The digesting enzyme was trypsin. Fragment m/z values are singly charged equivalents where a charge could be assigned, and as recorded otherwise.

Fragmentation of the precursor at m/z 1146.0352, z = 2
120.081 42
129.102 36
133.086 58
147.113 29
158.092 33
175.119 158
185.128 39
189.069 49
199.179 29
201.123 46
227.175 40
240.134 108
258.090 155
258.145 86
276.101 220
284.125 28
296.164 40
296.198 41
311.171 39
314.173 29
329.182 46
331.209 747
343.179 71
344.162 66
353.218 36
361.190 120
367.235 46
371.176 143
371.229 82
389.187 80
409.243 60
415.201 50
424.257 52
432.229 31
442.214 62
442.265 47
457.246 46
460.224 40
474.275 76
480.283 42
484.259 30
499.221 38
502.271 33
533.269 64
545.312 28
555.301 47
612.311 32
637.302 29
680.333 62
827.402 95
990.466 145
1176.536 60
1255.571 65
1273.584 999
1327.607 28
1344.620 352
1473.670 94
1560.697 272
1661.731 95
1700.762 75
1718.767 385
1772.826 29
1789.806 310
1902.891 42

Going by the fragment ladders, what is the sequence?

Precursor record: m/z 1146.0352 | charge 2+ | neutral mass 2290.056 Da.

The y ladder begins at 19.018 (water plus a proton) and is read from the C-terminus:
y1 175.119: +156.101 = R
y(n) 331.209: +156.090 = tentatively R, or G + V, order unknown
y(n) 533.269: +202.060 = tentatively A + M, or D + S, order unknown
y(n) 680.333: +147.064 = F
y(n) 827.402: +147.069 = F
y(n) 990.466: +163.064 = Y
y(n) 1176.536: +186.070 = tentatively W, or A + D, or E + G, order unknown
y(n) 1273.584: +97.048 = P
y(n) 1344.620: +71.036 = A
y(n) 1473.670: +129.050 = E
y(n) 1560.697: +87.027 = S
y(n) 1661.731: +101.034 = T
y(n) 1718.767: +57.036 = G
y(n) 1789.806: +71.039 = A
y(n) 1902.891: +113.085 = L/I
The gap from the last y ion to the whole peptide (MH+) is 388.17, which corresponds to a gap (residues unknown)

b ladder from the N-terminus, baseline proton = 1.007:
b2 189.069: +188.062 = tentatively G + M, or S + T, order unknown
b3 276.101: +87.032 = S
b4 389.187: +113.086 = L/I
b5 502.271: +113.084 = L/I

What the steps support is <gap 188.062>SLLAGTSEAP<gap 186.070>YFF<gap 202.060><gap 156.090>R; they leave the rest open. I and L are not distinguished.

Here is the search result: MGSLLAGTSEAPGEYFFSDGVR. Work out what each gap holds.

MG weighs 188.062, for the gap of 188.062.
GE weighs 186.064, for the gap of 186.070.
SD weighs 202.059, for the gap of 202.060.
GV weighs 156.090, for the gap of 156.090.
Total: 2290.058 Da calculated, 2290.056 Da from the precursor.

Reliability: very strong
Peak identities: 175.119 is y1 +R | 331.209 is y3 +GV | 533.269 is y5 +SD | 680.333 is y6 +F | 827.402 is y7 +F | 990.466 is y8 +Y | 1176.536 is y10 +GE | 1273.584 is y11 +P | 637.302 is y11²⁺ | 1344.620 is y12 +A | 1473.670 is y13 +E | 1560.697 is y14 +S | 1661.731 is y15 +T | 1718.767 is y16 +G | 1789.806 is y17 +A | 1902.891 is y18 +L | 189.069 is b2 +MG | 276.101 is b3 +S | 389.187 is b4 +L | 502.271 is b5 +L | 158.092 is y1-NH3 | 1255.571 is y11-H2O | 1327.607 is y12-NH3 | 1700.762 is y16-H2O | 258.090 is b3-H2O | 371.176 is b4-H2O | 484.259 is b5-H2O | 555.301 is b6-H2O | 612.311 is b7-H2O | 361.190 is a4 | 474.275 is a5 | 185.128 is internal LA | 199.179 is internal LL-CO | 201.123 is internal SL | 227.175 is internal LL | 240.134 is internal GSL-H2O | 258.145 is internal GSL | 284.125 is internal PGE | 371.229 is internal GSLL | 120.081 is Imm-F